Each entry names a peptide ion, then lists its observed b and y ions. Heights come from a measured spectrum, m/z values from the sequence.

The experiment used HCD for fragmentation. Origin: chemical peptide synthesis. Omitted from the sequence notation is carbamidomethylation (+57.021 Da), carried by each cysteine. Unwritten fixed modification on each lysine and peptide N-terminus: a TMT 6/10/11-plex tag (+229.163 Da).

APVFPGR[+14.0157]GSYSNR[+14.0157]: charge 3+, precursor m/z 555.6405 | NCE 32
(189.135 34) [y1]
(301.207 56) [b1]
(390.210 3) [y3]
(484.798 11) [b7++]
(497.328 33) [b3]
(511.262 8) [y9++]
(513.308 2) [b8++]
(553.273 4) [y4]
(584.797 4) [y10++]
(634.331 3) [y11++]
(638.356 6) [b10++]
(640.305 5) [y5]
(644.397 48) [b4]
(681.872 11) [b11++]
(682.857 100) [y12++]
(697.326 32) [y6]
(738.893 32) [b12++]
(798.471 5) [b6]

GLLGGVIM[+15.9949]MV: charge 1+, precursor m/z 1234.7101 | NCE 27
(287.192 4) [b1]
(396.162 7) [y3]
(400.276 20) [b2]
(509.246 3) [y4]
(513.360 50) [b3]
(570.381 23) [b4]
(627.403 20) [b5]
(665.336 2) [y6]
(726.471 100) [b6]
(835.442 4) [y8]
(839.555 100) [b7]
(986.591 41) [b8]
(1117.631 38) [b9]

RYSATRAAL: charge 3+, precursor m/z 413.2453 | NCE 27
(132.102 96) [y1]
(193.639 45) [b1++]
(203.139 36) [y2]
(275.171 11) [b2++]
(354.206 13) [b4++]
(404.729 17) [b5++]
(430.277 15) [y4]
(531.325 100) [y5]
(602.362 49) [y6]
(689.394 34) [y7]

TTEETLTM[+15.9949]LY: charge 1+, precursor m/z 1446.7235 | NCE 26
(331.218 5) [b1]
(432.266 5) [b2]
(442.201 1) [y3]
(543.248 1) [y4]
(561.308 16) [b3]
(690.351 36) [b4]
(757.380 2) [y6]
(791.398 53) [b5]
(904.482 100) [b6]
(1005.530 91) [b7]
(1116.513 2) [y9]
(1152.566 65) [b8]
(1265.650 94) [b9]